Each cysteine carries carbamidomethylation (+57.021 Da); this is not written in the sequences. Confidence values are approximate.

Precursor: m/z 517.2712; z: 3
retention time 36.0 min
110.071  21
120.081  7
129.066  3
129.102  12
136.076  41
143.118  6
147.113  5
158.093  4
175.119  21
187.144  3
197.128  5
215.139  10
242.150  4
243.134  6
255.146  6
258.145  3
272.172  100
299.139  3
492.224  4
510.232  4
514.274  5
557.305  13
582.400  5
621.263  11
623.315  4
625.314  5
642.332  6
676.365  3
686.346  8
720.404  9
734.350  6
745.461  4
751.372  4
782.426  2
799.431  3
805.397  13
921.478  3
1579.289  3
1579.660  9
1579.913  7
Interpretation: HKDEIQLEGIDPR
ID confidence: 0.99
Modifications: none
Formula: C66H108N20O23
Calculated mass: 1548.7896 Da
Error: +1.4 ppm
Backbone bonds with an ion: 7 of 12
Annotated peaks:
immonium H	110.071
y1-NH3	158.093
y1	175.119
EI-CO internal	215.139
IQ internal	242.150
EI internal	243.134
y2-NH3	255.146
y2	272.172
b4-H2O	492.224
b4	510.232
y5	557.305
b5	623.315
y6	686.346
b6-NH3	734.350
b6	751.372
y7	799.431

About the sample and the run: The specimen is from Schistosoma mansoni. Experimental condition: material: esophageal fragment; time: adult, 45 days after mouse infection. Protease: trypsin.